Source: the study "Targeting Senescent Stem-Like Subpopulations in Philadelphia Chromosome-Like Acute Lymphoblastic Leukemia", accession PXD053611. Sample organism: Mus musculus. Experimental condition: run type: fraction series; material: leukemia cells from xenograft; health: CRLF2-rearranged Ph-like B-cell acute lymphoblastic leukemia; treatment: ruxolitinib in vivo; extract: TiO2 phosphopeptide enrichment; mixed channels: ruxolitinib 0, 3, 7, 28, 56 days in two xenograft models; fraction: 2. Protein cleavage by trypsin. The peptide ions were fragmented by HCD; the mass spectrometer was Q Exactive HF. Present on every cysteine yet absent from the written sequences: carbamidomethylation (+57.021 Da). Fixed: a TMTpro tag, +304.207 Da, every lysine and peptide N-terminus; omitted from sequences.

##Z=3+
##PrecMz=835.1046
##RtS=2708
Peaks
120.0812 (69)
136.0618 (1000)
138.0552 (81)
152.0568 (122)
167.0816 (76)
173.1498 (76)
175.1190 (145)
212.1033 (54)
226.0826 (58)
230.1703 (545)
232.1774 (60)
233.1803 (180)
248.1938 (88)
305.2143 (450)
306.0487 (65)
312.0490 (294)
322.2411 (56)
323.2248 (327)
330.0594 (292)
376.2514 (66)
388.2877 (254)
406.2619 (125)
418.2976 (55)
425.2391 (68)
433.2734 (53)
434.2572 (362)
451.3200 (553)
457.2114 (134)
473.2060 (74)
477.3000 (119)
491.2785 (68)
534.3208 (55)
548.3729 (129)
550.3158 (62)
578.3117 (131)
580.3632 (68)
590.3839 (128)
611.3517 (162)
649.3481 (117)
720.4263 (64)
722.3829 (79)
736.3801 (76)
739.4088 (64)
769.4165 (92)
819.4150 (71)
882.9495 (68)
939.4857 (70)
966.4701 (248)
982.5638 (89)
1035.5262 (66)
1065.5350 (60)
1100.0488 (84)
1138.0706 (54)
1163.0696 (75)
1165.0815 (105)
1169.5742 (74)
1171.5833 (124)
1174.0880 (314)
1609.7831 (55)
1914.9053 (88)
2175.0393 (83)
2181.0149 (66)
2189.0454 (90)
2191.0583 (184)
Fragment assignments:
451.3200,y(1) +K
611.3517,y(2) +C
739.4088,y(3) +Q
939.4857,y(5) +AE
1169.5742,y(7) +TE
769.4165,y(10)^2 +VLR
1035.5262,y(16)^2
434.2572,b(1) +E
491.2785,b(2) +G
578.3117,b(3) +S
649.3481,b(4) +A
736.3801,b(5) +S
966.4701,b(7) +TE
1065.5350,b(8) +V
882.9495,b(14)^2
722.3829,y(3)-NH3
819.4150,b(6)-H2O
406.2619,a(1)
550.3158,a(3)
305.2143,whole tag
Leading candidate: EGSASTEVLRTEAEQCK, 99%
Modified residues: only the fixed ones; Molecular formula: C91[13C]14H177N25[15N]4O38S; Monoisotopic mass: 2502.2881 Da; Mass error: +1.5 ppm; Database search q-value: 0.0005; Species: Mus musculus